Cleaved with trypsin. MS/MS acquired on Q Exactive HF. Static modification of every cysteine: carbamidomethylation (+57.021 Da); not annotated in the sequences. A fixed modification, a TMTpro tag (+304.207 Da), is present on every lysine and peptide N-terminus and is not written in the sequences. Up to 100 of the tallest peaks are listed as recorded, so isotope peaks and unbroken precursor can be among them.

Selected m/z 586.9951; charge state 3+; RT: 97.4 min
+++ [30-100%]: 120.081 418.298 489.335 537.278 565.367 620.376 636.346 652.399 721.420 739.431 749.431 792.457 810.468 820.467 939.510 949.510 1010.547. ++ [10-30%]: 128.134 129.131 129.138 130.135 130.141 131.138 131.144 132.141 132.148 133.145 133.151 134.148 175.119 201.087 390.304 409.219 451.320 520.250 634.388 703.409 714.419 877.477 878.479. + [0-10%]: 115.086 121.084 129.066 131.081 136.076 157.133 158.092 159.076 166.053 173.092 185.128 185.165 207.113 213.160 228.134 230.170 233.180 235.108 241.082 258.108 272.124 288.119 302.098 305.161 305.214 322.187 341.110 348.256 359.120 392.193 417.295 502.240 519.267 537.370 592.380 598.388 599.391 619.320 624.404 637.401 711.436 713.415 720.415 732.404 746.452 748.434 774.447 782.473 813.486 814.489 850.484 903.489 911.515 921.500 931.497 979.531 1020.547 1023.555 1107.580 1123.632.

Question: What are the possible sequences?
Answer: IFSSAEALVQSFR [0.99]

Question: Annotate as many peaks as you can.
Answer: [(120.081, "imm. F"), (121.084, "imm. F iso1"), (128.134, "reporter ion"), (129.131, "reporter ion"), (129.138, "reporter ion"), (130.135, "reporter ion"), (130.141, "reporter ion"), (131.081, "internal SA-CO"), (131.138, "reporter ion"), (131.144, "reporter ion"), (132.141, "reporter ion"), (132.148, "reporter ion"), (133.145, "reporter ion"), (133.151, "reporter ion"), (134.148, "reporter ion"), (157.133, "internal AL-CO"), (158.092, "y1-NH3"), (159.076, "internal SA"), (173.092, "internal AE-CO"), (175.119, "y1"), (185.128, "internal AL"), (185.165, "internal LV-CO"), (201.087, "internal AE"), (207.113, "internal FS-CO"), (213.160, "internal LV"), (228.134, "internal VQ"), (235.108, "internal FS"), (272.124, "internal AEA"), (288.119, "internal SAE"), (305.161, "y2-NH3"), (305.214, "cleaved tag"), (322.187, "y2"), (390.304, "a1"), (392.193, "y3-NH3"), (409.219, "y3"), (418.298, "b1"), (519.267, "y4-H2O"), (520.250, "y4-NH3"), (537.278, "y4"), (537.370, "a2"), (565.367, "b2"), (619.320, "y5-NH3"), (624.404, "a3"), (634.388, "b3-H2O"), (636.346, "y5"), (652.399, "b3"), (711.436, "a4"), (721.420, "b4-H2O"), (732.404, "y6-NH3"), (739.431, "b4"), (749.431, "y6"), (782.473, "a5"), (792.457, "b5-H2O"), (810.468, "b5"), (820.467, "y7"), (911.515, "a6"), (921.500, "b6-H2O"), (931.497, "y8-H2O"), (939.510, "b6"), (949.510, "y8"), (1010.547, "b7"), (1020.547, "y9"), (1107.580, "y10"), (1123.632, "b8")]

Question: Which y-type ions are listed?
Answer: y1, y2, y3, y4, y5, y6, y7, y8, y9 and y10.